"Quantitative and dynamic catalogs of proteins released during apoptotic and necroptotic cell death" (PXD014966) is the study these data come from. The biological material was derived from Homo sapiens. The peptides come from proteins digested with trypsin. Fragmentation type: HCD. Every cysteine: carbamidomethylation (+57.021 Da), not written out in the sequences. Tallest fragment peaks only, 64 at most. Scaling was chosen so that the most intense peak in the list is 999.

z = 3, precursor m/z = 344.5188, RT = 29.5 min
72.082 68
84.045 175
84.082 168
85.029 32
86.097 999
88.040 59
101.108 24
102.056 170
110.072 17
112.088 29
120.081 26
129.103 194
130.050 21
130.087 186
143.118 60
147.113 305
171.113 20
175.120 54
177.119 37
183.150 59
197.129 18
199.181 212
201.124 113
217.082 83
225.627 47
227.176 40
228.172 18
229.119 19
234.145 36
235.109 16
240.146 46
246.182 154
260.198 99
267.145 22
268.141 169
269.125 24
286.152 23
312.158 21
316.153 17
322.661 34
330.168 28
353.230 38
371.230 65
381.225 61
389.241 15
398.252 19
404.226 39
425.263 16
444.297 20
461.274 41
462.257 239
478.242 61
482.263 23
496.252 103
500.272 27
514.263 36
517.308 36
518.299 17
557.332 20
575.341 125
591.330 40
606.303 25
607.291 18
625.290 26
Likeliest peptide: ERLDEELK
ID confidence: secure, 99%
PTMs: none
Precursor mass error: +4.9 ppm
Bonds covered: 5 of 7
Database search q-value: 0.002
Measured neutral mass: 1030.535 Da
Labelled peaks: y(1) = 147.11, y(2) = 260.20, y(3) = 389.24, b(2) = 286.15, b(4) = 514.26, y(1)-H2O = 129.10, y(1)-NH3 = 130.09, y(3)-H2O = 371.23, y(4)-H2O = 500.27, b(2)-H2O = 268.14, b(2)-NH3 = 269.13, b(3)-H2O = 381.23, b(4)-H2O = 496.25, b(5)-H2O = 625.29, a(1) = 102.06, int(LD-CO) = 201.12, int(LD) = 229.12, immonium E-H2O = 84.05, immonium K-NH3 = 84.08, immonium L/I = 86.10, immonium D = 88.04, immonium K = 101.11, immonium R-NH3 = 112.09